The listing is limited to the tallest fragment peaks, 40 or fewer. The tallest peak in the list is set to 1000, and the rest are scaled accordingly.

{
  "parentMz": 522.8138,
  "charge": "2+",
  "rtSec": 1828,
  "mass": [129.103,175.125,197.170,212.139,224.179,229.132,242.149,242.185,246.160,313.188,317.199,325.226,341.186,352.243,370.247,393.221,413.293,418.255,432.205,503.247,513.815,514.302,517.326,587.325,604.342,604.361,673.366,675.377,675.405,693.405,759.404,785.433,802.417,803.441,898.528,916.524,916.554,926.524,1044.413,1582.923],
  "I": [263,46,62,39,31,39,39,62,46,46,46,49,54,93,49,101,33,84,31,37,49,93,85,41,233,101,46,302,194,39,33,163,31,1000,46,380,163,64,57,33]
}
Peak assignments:
803.441 y8
916.524 y9
675.377 y7
604.342 y6
785.433 y8-H2O
393.221 y8-H2O²⁺
514.302 prec-NH3²⁺
242.185 b2
513.815 prec-H2O²⁺
370.247 b3
246.160 y2
313.188 internal-IQA
317.199 y3
898.528 y9-H2O
587.325 y6-NH3
229.132 y2-NH3
242.149 internal-IQ
224.179 b2-H2O
What it could be:
1) KIQASVTAAR (high)
Formula: C44H81N15O14
Theoretical neutral mass: 1043.6087 Da
Explained intensity: 63%
Cleavages seen: 6 of 9
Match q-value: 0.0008
Protein: Peroxisomal biogenesis factor 11 (CHLRE_06g263300v5, A0A2K3DMT5)
Protein positions: 46-55
Taxon: Chlamydomonas reinhardtii
Measured neutral mass: 1043.613 Da
Residues whose order the peaks leave open: S5-T7, A9-R10

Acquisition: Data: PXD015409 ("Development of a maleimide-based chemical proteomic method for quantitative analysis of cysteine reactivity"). Sampled organism(s): Chlamydomonas reinhardtii. Digest: trypsin. Mass spectrometer: TripleTOF 5600.